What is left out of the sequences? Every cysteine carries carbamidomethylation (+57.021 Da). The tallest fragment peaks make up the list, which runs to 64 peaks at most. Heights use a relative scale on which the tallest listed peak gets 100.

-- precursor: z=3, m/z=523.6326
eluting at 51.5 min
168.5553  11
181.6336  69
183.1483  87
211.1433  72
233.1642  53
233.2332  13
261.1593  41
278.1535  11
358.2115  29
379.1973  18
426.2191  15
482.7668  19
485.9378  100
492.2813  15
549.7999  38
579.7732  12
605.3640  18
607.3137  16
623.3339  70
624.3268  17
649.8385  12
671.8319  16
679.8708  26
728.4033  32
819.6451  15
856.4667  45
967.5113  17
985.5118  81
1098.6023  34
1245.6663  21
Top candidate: IPLFIEGGHIITMK (confidence 0.99)
PTMs: none
Share of listed intensity explained: 81%
Source protein: Glucosidase 2 subunit alpha (ROT2, P38138)
Protein's organism: Saccharomyces cerevisiae
Precursor neutral mass: 1567.876 Da
Explained peaks: y2 +MK = 278.1535, y3 +T = 379.1973, y4 +I = 492.2813, y5 +I = 605.3640, y8 +GGH = 856.4667, y9 +E = 985.5118, y10 +I = 1098.6023, y10++ = 549.7999, y11 +F = 1245.6663, y11++ = 623.3339, y12++ +L = 679.8708, y13++ +P = 728.4033, y13+++ = 485.9378, b2 +IP = 211.1433, b9++ = 482.7668, y9-H2O = 967.5113, a2 = 183.1483, internal-LF-CO = 233.1642, internal-LF = 261.1593, internal-PLF = 358.2115

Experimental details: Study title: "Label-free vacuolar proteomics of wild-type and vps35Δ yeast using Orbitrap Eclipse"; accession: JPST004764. Derived from Saccharomyces cerevisiae. Conditions of this sample: strain: BY4741; material: isolated vacuoles; genotype: vps35 deletion; time: stationary phase. Cleaved with trypsin. Fragmentation was carried out by HCD, with Orbitrap Eclipse as the instrument.